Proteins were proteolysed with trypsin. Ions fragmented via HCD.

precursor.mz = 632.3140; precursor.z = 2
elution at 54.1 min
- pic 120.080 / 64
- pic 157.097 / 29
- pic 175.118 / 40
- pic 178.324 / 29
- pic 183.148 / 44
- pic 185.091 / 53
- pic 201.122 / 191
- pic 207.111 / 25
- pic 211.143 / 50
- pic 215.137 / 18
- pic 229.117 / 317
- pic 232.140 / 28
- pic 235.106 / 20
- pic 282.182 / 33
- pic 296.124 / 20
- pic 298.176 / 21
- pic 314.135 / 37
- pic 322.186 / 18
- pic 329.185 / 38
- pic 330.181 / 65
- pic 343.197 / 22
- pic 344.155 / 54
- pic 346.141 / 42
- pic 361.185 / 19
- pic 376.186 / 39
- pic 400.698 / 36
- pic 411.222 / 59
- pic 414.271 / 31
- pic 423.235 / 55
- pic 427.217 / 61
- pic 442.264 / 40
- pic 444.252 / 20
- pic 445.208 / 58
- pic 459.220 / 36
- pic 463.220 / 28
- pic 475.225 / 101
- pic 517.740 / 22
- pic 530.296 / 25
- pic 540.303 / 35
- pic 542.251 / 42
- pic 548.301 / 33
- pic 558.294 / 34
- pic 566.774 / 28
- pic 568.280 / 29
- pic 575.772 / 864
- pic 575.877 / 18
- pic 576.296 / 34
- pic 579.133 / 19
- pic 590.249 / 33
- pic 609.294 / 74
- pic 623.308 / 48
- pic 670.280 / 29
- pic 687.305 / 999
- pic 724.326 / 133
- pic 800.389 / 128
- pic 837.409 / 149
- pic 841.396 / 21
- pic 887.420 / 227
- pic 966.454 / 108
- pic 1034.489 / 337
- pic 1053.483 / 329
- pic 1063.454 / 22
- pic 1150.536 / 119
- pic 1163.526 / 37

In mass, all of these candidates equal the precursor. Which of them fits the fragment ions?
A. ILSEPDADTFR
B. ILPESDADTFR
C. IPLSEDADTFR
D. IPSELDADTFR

Best fit: D
b and y ions matched in the spectrum: 9 for A, 9 for B, 11 for C and 15 for D.

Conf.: confident
Explained peaks: 575.772 y10^2 | 1053.483 y9 | 837.409 y7 | 724.326 y6 | 1150.536 y10 | 966.454 y8 | 609.294 y5 | 120.080 immonium F | 427.217 b4 | 423.235 y3 | 185.091 internal PS | 211.143 b2 | 623.308 precursor-18^2 | 183.148 a2 | 175.118 y1 | 314.135 internal PSE | 540.303 b5 | 157.097 internal PS-28 | 841.396 b8 | 298.176 b3 | 296.124 internal PSE-18 | 322.186 y2
Apparently also in the isolation window: VEFSLPDNEGR, 2+, precursor 631.80. Ions: 229.117 b2 | 232.140 y2 | 361.185 y3 | 376.186 b3 | 463.220 b4 | 475.225 y4 | 590.249 y5 | 687.305 y6 | 800.389 y7 | 887.420 y8 | 1034.489 y9 | 1163.526 y10